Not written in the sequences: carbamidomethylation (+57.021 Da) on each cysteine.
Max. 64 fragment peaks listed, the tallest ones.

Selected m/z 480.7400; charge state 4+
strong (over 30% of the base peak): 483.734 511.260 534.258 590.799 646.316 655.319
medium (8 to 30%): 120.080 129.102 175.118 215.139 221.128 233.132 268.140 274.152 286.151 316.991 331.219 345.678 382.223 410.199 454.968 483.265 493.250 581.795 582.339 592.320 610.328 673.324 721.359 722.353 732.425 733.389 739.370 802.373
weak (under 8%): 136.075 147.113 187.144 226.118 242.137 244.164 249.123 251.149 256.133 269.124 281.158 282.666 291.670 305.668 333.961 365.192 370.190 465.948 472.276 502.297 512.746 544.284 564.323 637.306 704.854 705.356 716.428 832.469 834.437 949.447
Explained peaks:
* 175.12 = y1
* 331.22 = y2
* 281.16 = y4 2+
* 345.68 = y5 2+
* 410.20 = y6 2+
* 483.73 = y7 2+
* 534.26 = y8 2+
* 590.80 = y9 2+
* 655.32 = y10 2+
* 704.85 = y11 2+
* 286.15 = b2
* 511.26 = b4
* 256.13 = b4 2+
* 610.33 = b5
* 305.67 = b5 2+
* 739.37 = b6
* 370.19 = b6 2+
* 544.28 = y4-NH3
* 673.32 = y5-NH3
* 802.37 = y6-NH3
* 581.80 = y9-H2O 2+
* 646.32 = y10-H2O 2+
* 268.14 = b2-H2O
* 269.12 = b2-NH3
* 365.19 = b3-H2O
* 493.25 = b4-H2O
* 592.32 = b5-H2O
* 721.36 = b6-H2O
* 834.44 = b7-H2O
* 483.27 = a4
* 187.14 = int(LT-CO)
* 215.14 = int(LT)
* 221.13 = int(TF-CO)
* 226.12 = int(PQ)
* 249.12 = int(TF)
* 120.08 = imm F
* 705.36 = y11 2+ isotope
Possible peptides:
1. ERPQVELTFEETERR with an M+1 precursor, good, 90%
Residues whose order the peaks leave open: E1-R2, P3-Q4, T12-E13

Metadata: The sample derives from Homo sapiens. Proteins were subjected to digestion with trypsin. The data were collected using HCD fragmentation.